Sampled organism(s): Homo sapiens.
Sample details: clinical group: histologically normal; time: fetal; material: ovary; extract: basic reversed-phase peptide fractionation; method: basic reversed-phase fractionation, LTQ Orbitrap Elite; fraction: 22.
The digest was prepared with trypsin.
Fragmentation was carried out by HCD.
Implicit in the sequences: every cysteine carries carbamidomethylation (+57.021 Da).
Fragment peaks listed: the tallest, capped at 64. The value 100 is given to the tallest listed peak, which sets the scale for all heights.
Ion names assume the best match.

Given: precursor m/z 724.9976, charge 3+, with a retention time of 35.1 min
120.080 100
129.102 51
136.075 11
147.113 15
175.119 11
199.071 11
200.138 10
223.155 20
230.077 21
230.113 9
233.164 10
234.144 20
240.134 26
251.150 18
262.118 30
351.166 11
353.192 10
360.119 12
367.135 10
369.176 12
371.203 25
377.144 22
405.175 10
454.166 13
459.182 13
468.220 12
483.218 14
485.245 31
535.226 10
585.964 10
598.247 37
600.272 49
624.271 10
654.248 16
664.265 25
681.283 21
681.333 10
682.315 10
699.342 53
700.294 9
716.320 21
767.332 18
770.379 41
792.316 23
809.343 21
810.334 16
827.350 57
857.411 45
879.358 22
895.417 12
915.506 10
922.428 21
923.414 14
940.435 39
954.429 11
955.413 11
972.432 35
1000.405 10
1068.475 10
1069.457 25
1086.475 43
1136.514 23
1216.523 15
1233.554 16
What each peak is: {"y1+": 147.113, "y2+": 234.144, "y3+": 371.203, "y4+": 485.245, "y5+": 600.272, "y6+": 699.342, "y7+": 770.379, "y8+": 857.411, "y9+": 972.432, "y10+": 1086.475, "y11+": 1233.554, "b2+": 240.134, "b3+": 369.176, "b4+": 483.218, "b5+": 598.247, "b7+": 827.350, "b8+": 940.435, "y1-H2O+": 129.102, "y3-H2O+": 353.192, "y4-NH3+": 468.220, "y6-H2O+": 681.333, "y6-NH3+": 682.315, "y9-H2O+": 954.429, "y9-NH3+": 955.413, "y10-H2O+": 1068.475, "y10-NH3+": 1069.457, "y10-NH3++": 535.226, "y11-NH3+": 1216.523, "b3-H2O+": 351.166, "b6-H2O+": 681.283, "b7-H2O+": 809.343, "b7-H2O++": 405.175, "b8-H2O+": 922.428, "b8-NH3+": 923.414, "int(ND)": 230.077, "int(TQ)": 230.113, "int(FN)": 262.118, "int(DNH)": 367.135, "int(FND)": 377.144, "int(DNHS)": 454.166, "int(NDTQ)": 459.182, "imm(F)": 120.080}
Sequences that fit: {"[-17.0265]-QKENDTQIFNDSAVDNHSK": "99%"}
PTMs: cyclisation to pyroglutamate on the N-terminus
Calculated mass: 2171.9720 Da
Share of listed intensity explained: 76%
Cleavages seen: 16 of 18
Order taken from the database: Q1-K2, T6-Q7